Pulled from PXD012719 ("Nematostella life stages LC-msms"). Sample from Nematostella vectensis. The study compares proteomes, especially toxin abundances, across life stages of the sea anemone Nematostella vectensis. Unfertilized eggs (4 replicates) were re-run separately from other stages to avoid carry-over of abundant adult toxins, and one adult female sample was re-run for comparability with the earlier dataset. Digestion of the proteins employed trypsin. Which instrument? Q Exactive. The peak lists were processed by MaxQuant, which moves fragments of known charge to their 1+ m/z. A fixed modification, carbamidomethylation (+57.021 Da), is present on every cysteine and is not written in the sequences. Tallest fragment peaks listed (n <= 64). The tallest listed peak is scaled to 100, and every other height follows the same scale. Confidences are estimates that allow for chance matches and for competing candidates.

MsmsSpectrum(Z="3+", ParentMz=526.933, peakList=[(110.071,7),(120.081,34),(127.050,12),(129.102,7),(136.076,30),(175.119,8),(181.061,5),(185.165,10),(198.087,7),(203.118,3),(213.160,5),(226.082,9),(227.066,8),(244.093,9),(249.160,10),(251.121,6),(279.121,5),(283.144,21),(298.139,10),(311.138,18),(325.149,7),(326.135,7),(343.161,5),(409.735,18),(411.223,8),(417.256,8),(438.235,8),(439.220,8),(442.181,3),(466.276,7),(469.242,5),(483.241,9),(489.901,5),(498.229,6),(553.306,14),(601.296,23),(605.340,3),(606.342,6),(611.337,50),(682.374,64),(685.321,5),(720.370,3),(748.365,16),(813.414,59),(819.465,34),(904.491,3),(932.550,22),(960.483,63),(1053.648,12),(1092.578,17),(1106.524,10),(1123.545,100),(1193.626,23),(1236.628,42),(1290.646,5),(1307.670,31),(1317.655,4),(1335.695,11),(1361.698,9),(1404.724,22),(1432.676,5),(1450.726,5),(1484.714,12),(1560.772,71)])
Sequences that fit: {"QDVIYFMAGHNRK": "99%"}
Molecular formula: C70H107N21O19S
Monoisotopic mass: 1577.7773 Da
Explained intensity: 61%
From protein: Histidine kinase/HSP90-like ATPase domain-containing protein (NEMVEDRAFT_v1g181671, A7RT97)
Species: Nematostella vectensis
Neutral mass: 1577.777 Da
Residues the ladder does not order: G9-H10, N11-R12
Fragment assignments: 110.07 imm(H); 120.08 imm(F); 129.10 y1-18; 136.08 imm(Y); 185.17 internal VI-28; 213.16 internal VI; 226.08 b2-18; 227.07 b2-17; 244.09 b2; 283.14 internal YF-28; 311.14 internal YF; 325.15 b3-18; 326.14 b3-17; 343.16 b3; 417.26 y3; 438.24 b4-18; 439.22 b4-17; 442.18 internal YFM; 601.30 b5-18; 611.34 y5; 682.37 y6; 748.37 b6-18; 813.41 y7; 960.48 y8; 1106.52 y9-17; 1123.55 y9; 1236.63 y10; 1335.70 y11; 1432.68 b12; 1450.73 y12